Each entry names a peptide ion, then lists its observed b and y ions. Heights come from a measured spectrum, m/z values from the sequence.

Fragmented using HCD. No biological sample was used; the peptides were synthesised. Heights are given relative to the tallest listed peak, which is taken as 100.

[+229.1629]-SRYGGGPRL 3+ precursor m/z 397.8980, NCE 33
132.1019 9 y1
193.1315 6 y3++
221.6423 5 y4++
237.1553 29 b2++
250.1530 3 y5++
288.2030 2 y2
317.2022 7 b1
347.1977 3 b4++
375.7084 7 b5++
385.2558 17 y3
404.2192 100 b6++
438.2459 2 y8++
442.2773 18 y4
452.7455 11 b7++
499.2987 36 y5
556.3202 50 y6
719.3835 16 y7
807.4311 2 b6

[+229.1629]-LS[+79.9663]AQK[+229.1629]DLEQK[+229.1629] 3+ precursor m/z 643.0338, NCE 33
343.2543 48 b1
376.2757 35 y1
504.3343 59 y2
510.2526 21 b2
533.8068 26 b5++
591.3202 87 b6++
609.8765 31 y6++
633.3769 34 y3
647.8622 17 b7++
673.9058 26 y7++
709.4244 100 y8++
712.3835 11 b8++
746.4610 99 y4
776.4128 9 b9++
792.9236 10 y9++
861.4879 19 y5

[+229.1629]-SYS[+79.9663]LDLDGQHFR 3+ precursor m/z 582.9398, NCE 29
175.1190 37 y1
230.1268 23 y3++
317.2022 10 b1
322.1874 41 y2
322.6668 87 y5++
380.1803 38 y6++
436.7223 67 y7++
459.2463 53 y3
480.2656 13 b2
494.2358 16 y8++
587.3049 12 y4
644.3263 81 y5
759.3533 100 y6
760.3480 38 b4
872.4373 23 y7
875.3749 40 b5
987.4643 8 y8
988.4590 6 b6

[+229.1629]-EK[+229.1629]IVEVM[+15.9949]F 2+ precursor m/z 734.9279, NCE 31
166.0863 5 y1
313.1216 16 y2
359.2128 5 b1
412.1901 4 y3
464.8152 25 b4++
529.3365 100 b5++
578.8707 99 b6++
640.3011 1 y5
652.3884 47 b7++
716.4707 6 b2
829.5547 9 b3
928.6232 14 b4
1057.6658 29 b5
1110.6431 2 y7
1156.7341 16 b6

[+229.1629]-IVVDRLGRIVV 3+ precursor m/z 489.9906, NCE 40
118.0863 17 y1
217.1547 11 y2
343.2543 60 b1
406.7769 82 y7++
442.3227 81 b2
463.3052 3 b6++
464.2903 6 y8++
486.3398 3 y4
491.8160 10 b7++
513.8246 11 y9++
541.3911 24 b3
543.3613 29 y5
563.3588 15 y10++
569.8665 4 b8++
626.4086 1 b9++
656.4180 100 b4

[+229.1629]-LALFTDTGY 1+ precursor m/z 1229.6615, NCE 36
343.2543 58 b1
414.2914 100 b2
527.3754 66 b3
674.4438 23 b4
775.4915 7 b5
890.5185 30 b6
991.5662 4 b7
1048.5876 3 b8

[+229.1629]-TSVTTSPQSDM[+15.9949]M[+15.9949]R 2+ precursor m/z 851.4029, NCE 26
175.1190 19 y1
322.1544 4 y2
331.2179 42 b1
418.2499 29 b2
469.1898 93 y3
517.3184 65 b3
584.2167 3 y4
618.3660 31 b4
671.2487 4 y5
719.4137 38 b5
806.4457 81 b6
896.3600 36 y7
983.3921 22 y8
1031.5570 16 b8
1084.4398 20 y9
1118.5891 9 b9
1185.4874 34 y10
1233.6160 100 b10
1284.5559 11 y11
1371.5879 16 y12
1380.6514 4 b11
1527.6868 5 b12

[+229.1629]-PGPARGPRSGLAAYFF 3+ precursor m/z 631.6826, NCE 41
166.0863 100 y1
313.1547 64 y2
354.7213 15 b5++
383.2321 3 b6++
384.2444 17 b2
431.7585 2 b7++
509.8090 8 b8++
552.3343 8 b4
553.3250 3 b9++
581.8358 8 b10++
638.3778 23 b11++
673.8964 70 b12++
708.4354 4 b5
709.4149 70 b13++
765.4569 1 b6
790.9466 17 b14++
1128.5836 4 y10
1185.6051 3 y11

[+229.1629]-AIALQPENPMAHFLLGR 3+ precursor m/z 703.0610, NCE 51
175.1190 9 y1
232.1404 4 y2
301.2073 48 b1
345.2245 4 y3
414.2914 60 b2
458.3085 6 y4
485.3285 100 b3
598.4125 26 b4
605.3770 9 y5
726.4711 11 b5
742.4359 4 y6
813.4730 4 y7
944.5135 1 y8
1041.5663 3 y9

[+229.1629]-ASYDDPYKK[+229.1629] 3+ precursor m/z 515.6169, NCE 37
252.6890 12 y2++
301.2073 11 b1
334.2206 18 y3++
376.2757 85 y1
382.7470 76 y4++
388.2393 13 b2
440.2605 8 y5++
504.3707 83 y2
551.3027 11 b3
622.8217 2 y8++
666.3297 37 b4
667.4340 33 y3
764.4868 7 y4
781.3566 100 b5
878.4093 2 b6
1041.4727 3 b7

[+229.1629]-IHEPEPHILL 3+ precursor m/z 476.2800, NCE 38
132.1019 8 y1
240.6602 37 b2++
245.1860 20 y2
305.1815 37 b3++
343.2543 74 b1
353.7079 27 b4++
418.2292 49 b5++
466.7556 77 b6++
480.3132 100 b2
495.3289 4 y4
535.2850 76 b7++
592.3817 12 y5
609.3558 91 b3
706.4086 3 b4
818.4771 3 y7
835.4511 68 b5
932.5039 6 b6

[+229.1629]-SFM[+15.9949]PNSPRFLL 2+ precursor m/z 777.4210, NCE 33
317.2022 67 b1
464.2707 67 b2
611.3060 67 b3
645.4083 33 y5
711.8737 33 b10++
943.5359 100 y8

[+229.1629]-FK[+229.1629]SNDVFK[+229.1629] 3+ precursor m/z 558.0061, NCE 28
367.7519 5 b2++
376.2757 13 y1
377.2386 4 b1
411.2679 4 b3++
468.2894 10 b4++
523.3442 21 y2
525.8029 100 b5++
575.3370 18 b6++
622.4125 36 y3
648.3898 9 y7++
648.8713 12 b7++
737.4395 5 y4
851.4824 3 y5
938.5145 7 y6
1050.5984 5 b5
1149.6669 3 b6
1296.7352 1 b7

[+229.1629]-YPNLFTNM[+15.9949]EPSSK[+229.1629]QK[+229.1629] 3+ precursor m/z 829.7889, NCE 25
376.2757 12 y1
393.2336 69 b1
431.2997 3 y3++
474.8158 5 y4++
490.2863 2 b2
504.3343 6 y2
566.8582 88 y6++
604.3292 4 b3
631.3795 5 y7++
704.8972 6 y8++
717.4133 12 b4
761.9186 6 y9++
812.4424 13 y10++
861.5922 3 y3
864.4817 14 b5
885.9767 10 y11++
942.5187 6 y12++
948.6243 2 y4
965.5294 7 b6
992.5162 8 b13++
999.5402 2 y13++
1048.0665 100 y14++
1056.5454 11 b14++
1079.5723 5 b7
1132.7090 21 y6
1261.7516 3 y7
1355.6503 20 b9